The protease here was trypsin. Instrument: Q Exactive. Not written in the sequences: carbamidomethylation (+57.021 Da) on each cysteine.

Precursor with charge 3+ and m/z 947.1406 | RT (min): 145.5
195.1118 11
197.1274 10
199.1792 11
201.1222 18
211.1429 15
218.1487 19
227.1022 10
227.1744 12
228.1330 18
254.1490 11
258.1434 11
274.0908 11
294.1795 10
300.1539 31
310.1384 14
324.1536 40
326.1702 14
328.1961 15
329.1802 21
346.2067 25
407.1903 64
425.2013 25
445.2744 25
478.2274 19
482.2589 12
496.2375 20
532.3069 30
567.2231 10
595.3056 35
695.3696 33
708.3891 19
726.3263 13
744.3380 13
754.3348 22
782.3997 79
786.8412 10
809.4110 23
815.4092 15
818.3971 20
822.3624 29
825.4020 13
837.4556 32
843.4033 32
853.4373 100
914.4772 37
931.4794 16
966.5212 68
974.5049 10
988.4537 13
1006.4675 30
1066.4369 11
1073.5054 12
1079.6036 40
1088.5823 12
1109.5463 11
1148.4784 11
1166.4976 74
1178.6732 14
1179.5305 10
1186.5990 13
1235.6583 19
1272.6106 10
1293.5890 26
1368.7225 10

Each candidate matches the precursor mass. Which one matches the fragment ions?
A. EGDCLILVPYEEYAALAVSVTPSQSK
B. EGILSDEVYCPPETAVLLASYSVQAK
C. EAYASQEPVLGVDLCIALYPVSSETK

B, that is, EGILSDEVYCPPETAVLLASYSVQAK.

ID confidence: confident, 99%
Fragment assignments: 853.4373: y8 | 782.3997: y7 | 1166.4976: b10 | 966.5212: y9 | 324.1536: int. PPE | 1079.6036: y10 | 595.3056: int. PPETAV | 695.3696: y6 | 837.4556: y16^2 | 843.4033: b8 | 300.1539: b3 | 1006.4675: b9 | 532.3069: y5 | 346.2067: y3 | 445.2744: y4 | 425.2013: int. PPET | 329.1802: y3-NH3 | 496.2375: int. PPETA | 478.2274: int. YSVQ | 218.1487: y2 | 201.1222: y2-NH3 | 228.1330: int. VQ | 328.1961: y3-H2O | 815.4092: a8 | 1178.6732: y11 | 988.4537: b9-H2O | 825.4020: b8-H2O | 744.3380: b7 | 726.3263: b7-H2O | 482.2589: b5-H2O | 227.1744: int. IL | 1148.4784: b10-H2O | 195.1118: int. PP | 199.1792: int. IL-CO | 258.1434: y5-NH3^2 | 227.1022: int. PE